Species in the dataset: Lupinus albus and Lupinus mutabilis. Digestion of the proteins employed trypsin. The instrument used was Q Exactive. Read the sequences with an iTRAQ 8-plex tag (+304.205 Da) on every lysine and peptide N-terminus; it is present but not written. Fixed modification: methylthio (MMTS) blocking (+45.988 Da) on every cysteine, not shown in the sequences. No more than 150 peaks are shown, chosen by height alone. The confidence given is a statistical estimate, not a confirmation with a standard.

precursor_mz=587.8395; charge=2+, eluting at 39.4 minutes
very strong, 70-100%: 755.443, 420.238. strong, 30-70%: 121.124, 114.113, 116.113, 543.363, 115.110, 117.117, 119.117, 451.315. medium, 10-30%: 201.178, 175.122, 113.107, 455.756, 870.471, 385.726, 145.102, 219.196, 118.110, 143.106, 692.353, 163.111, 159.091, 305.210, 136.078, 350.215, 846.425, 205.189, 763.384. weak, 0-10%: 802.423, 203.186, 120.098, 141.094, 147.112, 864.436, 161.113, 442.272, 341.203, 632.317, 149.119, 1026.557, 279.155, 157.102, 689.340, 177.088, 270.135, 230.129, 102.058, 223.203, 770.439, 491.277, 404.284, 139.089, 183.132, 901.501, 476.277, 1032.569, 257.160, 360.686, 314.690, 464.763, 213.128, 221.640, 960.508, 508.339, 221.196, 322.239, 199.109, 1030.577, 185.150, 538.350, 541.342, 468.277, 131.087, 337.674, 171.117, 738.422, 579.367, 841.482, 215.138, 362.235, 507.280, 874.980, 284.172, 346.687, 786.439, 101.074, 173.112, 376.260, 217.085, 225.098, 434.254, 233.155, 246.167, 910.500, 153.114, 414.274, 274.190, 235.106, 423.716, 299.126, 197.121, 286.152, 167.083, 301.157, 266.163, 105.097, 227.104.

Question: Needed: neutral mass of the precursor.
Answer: 1173.664 Da, which is the difference m/z − 1.00728 multiplied by 2.

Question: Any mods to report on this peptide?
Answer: No modifications to list.

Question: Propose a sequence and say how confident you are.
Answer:
* DPDGIVVR: 95%

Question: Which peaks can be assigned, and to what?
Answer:
- 175.122: y(1)
- 274.190: y(2)
- 543.363: y(5)
- 755.443: y(7)
- 420.238: b(1)
- 632.317: b(3)
- 689.340: b(4)
- 802.423: b(5)
- 901.501: b(6)
- 257.160: y(2)-NH3
- 738.422: y(7)-NH3
- 113.107: reporter
- 114.113: reporter
- 115.110: reporter
- 116.113: reporter
- 117.117: reporter
- 118.110: reporter
- 119.117: reporter

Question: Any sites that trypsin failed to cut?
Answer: No missed cleavages.

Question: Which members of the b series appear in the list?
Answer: b1, b3, b4, b5 and b6.

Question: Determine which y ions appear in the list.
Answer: y1, y2, y5 and y7.

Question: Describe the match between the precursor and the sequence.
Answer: A theoretical m/z of 587.8403 puts the error at -1.4 ppm.